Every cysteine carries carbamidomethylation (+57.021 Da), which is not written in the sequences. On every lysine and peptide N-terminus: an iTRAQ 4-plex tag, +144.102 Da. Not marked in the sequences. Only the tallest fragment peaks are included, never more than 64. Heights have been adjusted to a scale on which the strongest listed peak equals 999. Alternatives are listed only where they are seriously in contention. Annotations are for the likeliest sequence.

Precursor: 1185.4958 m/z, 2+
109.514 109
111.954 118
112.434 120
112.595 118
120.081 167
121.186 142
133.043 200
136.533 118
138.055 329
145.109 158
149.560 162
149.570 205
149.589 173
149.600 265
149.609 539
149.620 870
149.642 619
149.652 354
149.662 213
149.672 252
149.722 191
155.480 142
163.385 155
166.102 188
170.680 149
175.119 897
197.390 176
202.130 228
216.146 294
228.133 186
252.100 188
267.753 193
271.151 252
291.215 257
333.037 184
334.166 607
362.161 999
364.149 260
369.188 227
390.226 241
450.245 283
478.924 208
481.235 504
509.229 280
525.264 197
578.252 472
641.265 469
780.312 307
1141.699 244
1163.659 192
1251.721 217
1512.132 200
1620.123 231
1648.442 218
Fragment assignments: 175.12 = y1, 780.31 = y6, 202.13 = b1, 362.16 = b2, 509.23 = b3, 334.17 = a2, 481.24 = a3, 364.15 = internal SFE, 120.08 = immonium F, 133.04 = immonium C(cam), 145.11 = intact tag
First choice: GCFCPSFESNFLCVACDR
How sure: 0.90
Modifications: only the fixed ones
Chemical formula: C97[13C]3H148N27[15N]O31S4
Mass error: -2.1 ppm
Intensity explained: 30%
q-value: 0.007
From protein: Protein FAM221B (Fam221b, Q8C627)
Location: 436-453
Precursor neutral mass: 2368.977 Da
Order not shown by the fragments: C4-L12, C13-D17

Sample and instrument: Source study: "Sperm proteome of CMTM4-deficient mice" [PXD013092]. The sample was obtained from Mus musculus. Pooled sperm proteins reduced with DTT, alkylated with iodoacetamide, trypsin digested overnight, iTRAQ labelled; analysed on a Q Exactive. Recorded for this sample: material: sperm; itraq mix: Cmtm4 knockout and wild type. The peptides result from digestion with trypsin. Source instrument: Q Exactive.